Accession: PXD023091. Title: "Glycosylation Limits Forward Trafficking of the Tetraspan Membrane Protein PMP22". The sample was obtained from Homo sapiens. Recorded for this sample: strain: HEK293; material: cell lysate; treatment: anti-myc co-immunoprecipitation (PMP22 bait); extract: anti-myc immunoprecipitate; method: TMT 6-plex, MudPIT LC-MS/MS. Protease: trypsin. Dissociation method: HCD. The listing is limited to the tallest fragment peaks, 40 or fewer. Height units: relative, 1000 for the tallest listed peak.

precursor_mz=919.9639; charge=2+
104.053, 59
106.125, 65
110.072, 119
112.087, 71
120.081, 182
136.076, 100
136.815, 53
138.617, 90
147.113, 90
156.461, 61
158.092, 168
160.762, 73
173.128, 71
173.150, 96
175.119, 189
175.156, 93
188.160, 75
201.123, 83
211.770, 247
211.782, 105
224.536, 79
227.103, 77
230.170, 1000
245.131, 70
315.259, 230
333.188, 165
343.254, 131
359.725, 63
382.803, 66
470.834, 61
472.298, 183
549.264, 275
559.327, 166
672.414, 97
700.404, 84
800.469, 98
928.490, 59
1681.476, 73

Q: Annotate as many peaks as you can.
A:
y1 +R: 175.119
y3 +TG: 333.188
y5 +SE: 549.264
b1 +(+229.16)-I: 343.254
b2 +E: 472.298
b3 +S: 559.327
b4 +I: 672.414
b5 +Q: 800.469
y1-NH3: 158.092
a1: 315.259
imm M: 104.053
imm R-NH3: 112.087
intact tag: 230.170

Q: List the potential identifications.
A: (+229.16)-IESIQLMMDSETGR (0.99)